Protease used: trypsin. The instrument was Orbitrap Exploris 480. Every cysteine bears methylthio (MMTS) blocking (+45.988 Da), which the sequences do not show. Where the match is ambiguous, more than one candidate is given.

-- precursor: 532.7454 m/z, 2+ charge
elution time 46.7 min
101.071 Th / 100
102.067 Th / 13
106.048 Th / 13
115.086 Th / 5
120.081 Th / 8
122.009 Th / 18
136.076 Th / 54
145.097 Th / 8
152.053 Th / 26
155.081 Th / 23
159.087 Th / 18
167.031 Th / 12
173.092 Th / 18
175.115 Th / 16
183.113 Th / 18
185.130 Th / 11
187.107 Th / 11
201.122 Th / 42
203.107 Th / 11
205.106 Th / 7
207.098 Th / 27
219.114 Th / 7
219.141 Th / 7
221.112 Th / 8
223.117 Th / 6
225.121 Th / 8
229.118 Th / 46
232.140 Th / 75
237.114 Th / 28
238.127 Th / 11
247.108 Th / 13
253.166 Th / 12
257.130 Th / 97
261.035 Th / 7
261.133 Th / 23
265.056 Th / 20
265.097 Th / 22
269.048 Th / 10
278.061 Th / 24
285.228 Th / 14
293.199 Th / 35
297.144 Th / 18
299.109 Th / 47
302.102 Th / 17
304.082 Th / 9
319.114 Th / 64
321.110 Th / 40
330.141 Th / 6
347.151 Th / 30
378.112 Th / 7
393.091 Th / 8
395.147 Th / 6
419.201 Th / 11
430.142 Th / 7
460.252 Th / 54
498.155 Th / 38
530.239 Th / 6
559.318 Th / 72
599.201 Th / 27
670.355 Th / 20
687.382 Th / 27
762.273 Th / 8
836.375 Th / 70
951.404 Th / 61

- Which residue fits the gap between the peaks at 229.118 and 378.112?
  For a gap of 148.994, the match is cysteine (C) with methylthio (MMTS) blocking, with residue mass 148.997.

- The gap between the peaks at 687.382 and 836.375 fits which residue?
  The match is cysteine (C) with methylthio (MMTS) blocking: gap 148.993, residue mass 148.997.

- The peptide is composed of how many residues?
  Peptide length = 9 residues.

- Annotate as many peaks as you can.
  232.140	y2 +GR
460.252	y4 +ID
559.318	y5 +V
687.382	y6 +Q
836.375	y7 +C
951.404	y8 +D
229.118	b2 +LD
378.112	b3 +C
330.141	y3-NH3
670.355	y6-NH3
201.122	a2
393.091	int DCQ
101.071	imm Q

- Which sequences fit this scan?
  {"LDCQVIDGR": "firm"}

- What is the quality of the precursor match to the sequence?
  The expected m/z is 532.7468, making the error -2.6 ppm.

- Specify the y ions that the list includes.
  y2, y4, y5, y6, y7 and y8.